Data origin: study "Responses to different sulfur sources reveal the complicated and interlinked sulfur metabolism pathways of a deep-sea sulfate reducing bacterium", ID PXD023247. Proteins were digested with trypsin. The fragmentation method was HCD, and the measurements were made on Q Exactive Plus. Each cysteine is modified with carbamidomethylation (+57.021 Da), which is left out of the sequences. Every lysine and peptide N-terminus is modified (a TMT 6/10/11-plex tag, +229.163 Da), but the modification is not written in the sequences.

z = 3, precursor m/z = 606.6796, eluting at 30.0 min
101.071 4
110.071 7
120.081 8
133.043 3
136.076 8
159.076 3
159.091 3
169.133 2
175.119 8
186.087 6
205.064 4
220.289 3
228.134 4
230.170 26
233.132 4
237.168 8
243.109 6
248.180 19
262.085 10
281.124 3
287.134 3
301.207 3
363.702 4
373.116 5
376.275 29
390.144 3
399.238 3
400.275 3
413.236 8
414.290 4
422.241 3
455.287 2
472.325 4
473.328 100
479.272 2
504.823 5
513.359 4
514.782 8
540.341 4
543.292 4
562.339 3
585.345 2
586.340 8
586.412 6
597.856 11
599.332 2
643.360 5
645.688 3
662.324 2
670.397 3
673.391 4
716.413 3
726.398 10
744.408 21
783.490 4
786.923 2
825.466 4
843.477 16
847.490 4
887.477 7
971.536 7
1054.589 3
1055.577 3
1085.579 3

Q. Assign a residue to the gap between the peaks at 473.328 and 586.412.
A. The gap amounts to 113.084; the matching residue is leucine or isoleucine (L/I) at residue mass 113.084.

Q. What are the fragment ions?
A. y1 = 376.28, y2 = 473.33, y2 2+ = 237.17, y3 = 586.41, y6 = 847.49, b1 = 301.21, b2 = 414.29, b4 = 586.34, b5 = 643.36, b6 = 744.41, b7 = 843.48, b8 = 971.54, b10 = 1085.58, y6-CH4SO = 783.49, b6-H2O = 726.40, b7-H2O = 825.47, a6 = 716.41, precursor-CH4SO 3+ = 585.35, internal GT = 159.08, internal QG = 186.09, internal GM[Oxidation] = 205.06, internal VQ = 228.13, internal QGG = 243.11, internal GGM[Oxidation] = 262.09, internal QGGM[Oxidation] = 390.14, imm(Q) = 101.07, intact tag = 230.17

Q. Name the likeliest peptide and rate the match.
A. AIGDGTVQGGM[Oxidation]IPK 99%

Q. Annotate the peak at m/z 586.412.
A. The signal at m/z 586.412 is annotated y3: the last 3 residues (IPK), charge 1+.

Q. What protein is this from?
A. Acetylglutamate kinase (argB, A0A6P1ZMI7), residues 240 to 253.

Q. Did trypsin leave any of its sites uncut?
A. Count: 0.

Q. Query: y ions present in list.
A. y1, y2, y3 and y6.